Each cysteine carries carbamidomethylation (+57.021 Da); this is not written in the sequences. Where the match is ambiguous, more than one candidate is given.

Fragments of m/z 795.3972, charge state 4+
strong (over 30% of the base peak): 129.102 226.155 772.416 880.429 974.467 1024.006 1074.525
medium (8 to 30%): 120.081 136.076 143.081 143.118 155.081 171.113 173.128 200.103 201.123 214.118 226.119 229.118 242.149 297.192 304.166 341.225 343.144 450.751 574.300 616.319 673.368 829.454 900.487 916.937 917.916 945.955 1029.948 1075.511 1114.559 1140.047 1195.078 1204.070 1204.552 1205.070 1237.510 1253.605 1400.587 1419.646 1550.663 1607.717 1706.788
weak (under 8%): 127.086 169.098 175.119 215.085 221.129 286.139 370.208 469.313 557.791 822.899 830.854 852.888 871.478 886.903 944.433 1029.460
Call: VAAQGFVVGAMTVGMGYSMYREFWAKPKP
Conf.: firm, 99%
Next best: none in contention
Modified residues: none; Molecular formula: C147H220N36O37S3; Theoretical neutral mass: 3177.5602 Da; Precursor mass error: -0.2 ppm; Share of listed intensity explained: 59%; Bonds covered: 15 of 28; Species: Homo sapiens; Neutral mass: 3177.560 Da
Ions assigned: {"974.47": "y_16++", "226.16": "y_2-H2O", "1074.53": "y_18++", "880.43": "y_14++", "1024.01": "y_17++", "120.08": "imm. F", "900.49": "b_10", "171.11": "b_2", "136.08": "imm. Y", "341.23": "y_3", "201.12": "int TV", "143.12": "a_2", "673.37": "b_7", "945.96": "y_15++", "1204.07": "y_21++", "297.19": "int AKP", "1114.56": "b_12-H2O", "242.15": "b_3", "829.45": "b_9", "200.10": "int AQ", "143.08": "int AA", "574.30": "b_6", "173.13": "int TV-CO", "304.17": "int GFV", "1140.05": "y_19++", "1253.61": "y_22++", "1195.08": "y_21-H2O++", "370.21": "b_4", "469.31": "y_4"}

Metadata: The sample analysed here came from Homo sapiens. Tandem mass spectra were obtained by HCD.